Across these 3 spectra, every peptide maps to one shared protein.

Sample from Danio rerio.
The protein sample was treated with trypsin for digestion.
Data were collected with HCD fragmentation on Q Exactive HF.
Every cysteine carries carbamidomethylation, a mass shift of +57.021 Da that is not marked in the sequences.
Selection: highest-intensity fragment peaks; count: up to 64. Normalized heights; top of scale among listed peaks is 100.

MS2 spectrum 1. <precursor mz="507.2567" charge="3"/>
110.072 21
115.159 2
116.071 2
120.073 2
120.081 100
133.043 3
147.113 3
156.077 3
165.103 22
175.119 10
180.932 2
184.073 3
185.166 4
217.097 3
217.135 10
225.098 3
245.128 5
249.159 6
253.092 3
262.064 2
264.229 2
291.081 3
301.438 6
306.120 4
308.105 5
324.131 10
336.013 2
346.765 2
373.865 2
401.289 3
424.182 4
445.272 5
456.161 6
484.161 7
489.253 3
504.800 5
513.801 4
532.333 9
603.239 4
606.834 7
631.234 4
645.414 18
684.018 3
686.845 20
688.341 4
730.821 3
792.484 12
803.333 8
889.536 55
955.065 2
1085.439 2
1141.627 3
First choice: FCADHPFLMLIR (secure)
Peak assignments:
imm(H) 110.072
imm(F) 120.081
imm(C(cam)) 133.043
y1 175.119
int PF-28 217.135
int DH-28 225.098
int PF 245.128
int DH 253.092
b2 308.105
int ADH 324.131
y3 401.289
y7^2 445.272
int CADH 484.161
int PFLM 489.253
y8^2 513.801
y4 532.333
a5 603.239
y10^2 606.834
b5 631.234
y5 645.414
y11^2 686.845
y6 792.484
y7 889.536
y9 1141.627

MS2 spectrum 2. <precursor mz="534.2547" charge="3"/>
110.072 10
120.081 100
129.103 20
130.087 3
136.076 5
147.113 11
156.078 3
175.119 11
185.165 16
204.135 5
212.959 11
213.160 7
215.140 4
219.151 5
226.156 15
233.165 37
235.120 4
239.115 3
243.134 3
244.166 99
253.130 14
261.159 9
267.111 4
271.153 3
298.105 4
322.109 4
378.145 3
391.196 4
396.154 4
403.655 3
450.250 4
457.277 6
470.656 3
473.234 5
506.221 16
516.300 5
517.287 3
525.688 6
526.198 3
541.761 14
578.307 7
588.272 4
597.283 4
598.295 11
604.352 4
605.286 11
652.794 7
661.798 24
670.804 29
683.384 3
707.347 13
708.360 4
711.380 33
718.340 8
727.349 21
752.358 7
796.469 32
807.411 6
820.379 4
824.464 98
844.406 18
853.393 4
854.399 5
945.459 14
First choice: FLEEHTHEQQFR (secure)
Peak assignments:
imm(H) 110.072
imm(F) 120.081
y1 175.119
a2 233.165
b2 261.159
int EEH 396.154
y3 450.250
y7^2 473.234
y8^2 541.761
y4 578.307
y9-18^2 597.283
y10-18^2 661.798
y10^2 670.804
y5 707.347
y11-18^2 718.340
y11^2 727.349
y6 844.406
y7 945.459

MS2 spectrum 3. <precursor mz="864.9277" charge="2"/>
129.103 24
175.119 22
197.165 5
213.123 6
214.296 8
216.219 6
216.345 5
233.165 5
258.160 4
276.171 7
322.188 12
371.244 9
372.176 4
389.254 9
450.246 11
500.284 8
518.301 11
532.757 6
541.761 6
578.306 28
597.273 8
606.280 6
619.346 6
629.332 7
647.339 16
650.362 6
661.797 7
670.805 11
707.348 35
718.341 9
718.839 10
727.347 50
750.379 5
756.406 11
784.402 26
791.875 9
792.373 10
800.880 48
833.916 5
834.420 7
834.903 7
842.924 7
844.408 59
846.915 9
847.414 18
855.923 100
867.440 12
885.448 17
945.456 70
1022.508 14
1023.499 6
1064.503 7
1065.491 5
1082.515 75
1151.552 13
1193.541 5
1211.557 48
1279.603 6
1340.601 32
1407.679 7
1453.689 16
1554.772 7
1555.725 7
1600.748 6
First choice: KFLEEHTHEQQFR (secure)
Peak assignments:
y1 175.119
b2-18 258.160
b2 276.171
y2 322.188
b3-18 371.244
int LEE 372.176
b3 389.254
y3 450.246
b4-18 500.284
b4 518.301
y8-18^2 532.757
y8^2 541.761
y4 578.306
y9-18^2 597.273
y9^2 606.280
a5 619.346
b5-18 629.332
b5 647.339
y10-18^2 661.797
y10^2 670.805
y5 707.348
y11-18^2 718.341
y11-17^2 718.839
y11^2 727.347
a6 756.406
b6 784.402
y12-18^2 791.875
y12-17^2 792.373
y12^2 800.880
y6 844.408
precursor-18^2 855.923
b7-18 867.440
b7 885.448
y7 945.456
b8 1022.508
y8-18 1064.503
y8-17 1065.491
y8 1082.515
b9 1151.552
y9-18 1193.541
y9 1211.557
b10 1279.603
y10 1340.601
b11 1407.679
y11 1453.689
y12 1600.748

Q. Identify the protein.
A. Serpin B6 (serpinb1l3, Q7T309).

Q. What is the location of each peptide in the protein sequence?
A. KFLEEHTHEQQFR (175-187), FLEEHTHEQQFR (176-187), FCADHPFLMLIR (353-364).

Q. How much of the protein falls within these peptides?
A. The sequence coverage is 25 of 380 residues, equal to 7%.